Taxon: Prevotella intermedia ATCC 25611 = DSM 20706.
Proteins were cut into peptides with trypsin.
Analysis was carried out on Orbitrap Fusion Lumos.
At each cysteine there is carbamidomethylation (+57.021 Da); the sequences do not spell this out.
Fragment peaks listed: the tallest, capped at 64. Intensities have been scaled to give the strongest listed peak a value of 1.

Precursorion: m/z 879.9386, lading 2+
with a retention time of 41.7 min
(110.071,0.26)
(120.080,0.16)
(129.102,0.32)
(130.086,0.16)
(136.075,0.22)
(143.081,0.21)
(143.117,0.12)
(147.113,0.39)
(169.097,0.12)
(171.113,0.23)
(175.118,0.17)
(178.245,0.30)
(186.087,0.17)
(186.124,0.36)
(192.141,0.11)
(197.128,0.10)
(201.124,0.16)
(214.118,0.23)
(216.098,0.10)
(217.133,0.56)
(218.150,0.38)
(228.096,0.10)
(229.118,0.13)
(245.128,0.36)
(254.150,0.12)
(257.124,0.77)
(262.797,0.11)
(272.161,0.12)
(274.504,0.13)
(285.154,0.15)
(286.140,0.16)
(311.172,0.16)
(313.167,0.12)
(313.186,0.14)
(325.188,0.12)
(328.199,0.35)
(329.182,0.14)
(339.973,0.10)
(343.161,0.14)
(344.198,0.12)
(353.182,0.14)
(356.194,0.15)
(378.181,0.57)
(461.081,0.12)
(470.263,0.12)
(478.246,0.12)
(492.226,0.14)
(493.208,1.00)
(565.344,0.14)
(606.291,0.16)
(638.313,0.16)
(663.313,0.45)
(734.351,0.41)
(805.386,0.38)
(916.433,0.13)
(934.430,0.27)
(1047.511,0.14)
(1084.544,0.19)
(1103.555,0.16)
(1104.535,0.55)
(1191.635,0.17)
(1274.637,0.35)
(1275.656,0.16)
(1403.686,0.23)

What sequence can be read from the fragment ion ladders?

The precursor appears at m/z 879.9386 with charge 2+; its neutral mass is 1757.863 Da.

The y-ion series, read from the C-terminus, with a start of 19.018 (water plus a proton):
y1 147.113: +128.095 = K
y2 218.150: +71.037 = A
y3 378.181: +160.031 = C(+57.02)
y4 493.208: +115.027 = perhaps D
y5 606.291: +113.083 = L/I
y6 663.313: +57.022 = G
y7 734.351: +71.038 = A
y8 805.386: +71.035 = A
y9 934.430: +129.044 = E
y10 1047.511: +113.081 = L/I
y11 1104.535: +57.024 = G
y13 1274.637: +170.102 = a gap consistent with A + V, or G + L/I
y14 1403.686: +129.049 = E
Subtract the last y ion from the whole peptide (MH+): 355.18 = a gap (residues unknown)

Take a proton (1.007) as the start and read the b series from the N-terminus:
b2 143.081: +142.074 = perhaps A + A
b3 257.124: +114.043 = N
b4 356.194: +99.070 = V

Result: (142.074 Da)NVE(170.102 Da)GLEAAGL(115.027 Da)CAK, incomplete where a mass is shown. L stands for leucine or isoleucine, which have the same mass.

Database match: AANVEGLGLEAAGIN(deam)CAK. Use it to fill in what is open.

142.074: AA, 142.074 by calculation
170.102: GL, 170.106 by calculation
115.027: N(deam), 115.027 by calculation
Calculated mass 1757.862 Da; observed 1757.863 Da.

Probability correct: 99%
Interpreted peaks: 129.102: y1-H2O, 130.086: y1-NH3, 143.081: b2, 143.117: int. GL-CO, 147.113: y1, 171.113: int. GL, 186.087: int. AN, 186.124: int. NV-CO, 201.124: y2-NH3, 214.118: int. NV, 218.150: y2, 229.118: int. VE, 257.124: b3, 285.154: int. ANV, 286.140: int. VEG, 313.186: int. AAGI, 328.199: a4, 343.161: int. NVE, 356.194: b4, 378.181: y3, 493.208: y4, 606.291: y5, 638.313: b7-NH3, 663.313: y6, 734.351: y7, 805.386: y8, 934.430: y9, 1047.511: y10, 1104.535: y11, 1274.637: y13, 1403.686: y14